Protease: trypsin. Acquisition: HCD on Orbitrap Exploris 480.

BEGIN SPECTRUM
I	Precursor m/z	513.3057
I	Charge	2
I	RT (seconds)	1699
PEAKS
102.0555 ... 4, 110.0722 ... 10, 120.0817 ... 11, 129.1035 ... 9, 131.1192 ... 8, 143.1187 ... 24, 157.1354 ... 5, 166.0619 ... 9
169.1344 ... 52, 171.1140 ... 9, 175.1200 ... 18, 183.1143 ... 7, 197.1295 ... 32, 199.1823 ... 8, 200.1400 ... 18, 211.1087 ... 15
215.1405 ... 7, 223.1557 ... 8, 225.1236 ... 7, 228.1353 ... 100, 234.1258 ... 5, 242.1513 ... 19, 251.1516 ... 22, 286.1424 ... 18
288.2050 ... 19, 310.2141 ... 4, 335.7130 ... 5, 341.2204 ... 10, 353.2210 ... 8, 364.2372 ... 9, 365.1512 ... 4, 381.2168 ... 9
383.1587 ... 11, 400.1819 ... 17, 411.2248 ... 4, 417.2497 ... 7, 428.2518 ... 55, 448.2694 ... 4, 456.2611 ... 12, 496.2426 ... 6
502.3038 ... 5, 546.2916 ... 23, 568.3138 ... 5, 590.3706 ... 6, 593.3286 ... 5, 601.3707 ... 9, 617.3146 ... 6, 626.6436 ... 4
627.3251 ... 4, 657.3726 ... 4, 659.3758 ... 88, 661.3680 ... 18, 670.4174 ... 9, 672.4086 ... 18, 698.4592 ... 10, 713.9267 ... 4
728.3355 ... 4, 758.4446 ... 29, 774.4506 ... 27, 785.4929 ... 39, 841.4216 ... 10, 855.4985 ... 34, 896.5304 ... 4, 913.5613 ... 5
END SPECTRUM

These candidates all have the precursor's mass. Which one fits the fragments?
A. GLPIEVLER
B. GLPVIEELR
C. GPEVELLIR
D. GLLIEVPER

Candidate B: GLPVIEELR. The counts of b and y ions that match are 6 for A, 9 for B, 2 for C and 4 for D.

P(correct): 99%
Ions assigned: 659.3758 (y5), 428.2518 (y7(2+)), 855.4985 (y7), 758.4446 (y6), 143.1187 (a2), 546.2916 (y4), 288.2050 (y2), 175.1200 (y1), 171.1140 (b2), 417.2497 (y3), 310.2141 (internal-LPV), 102.0555 (imm(E))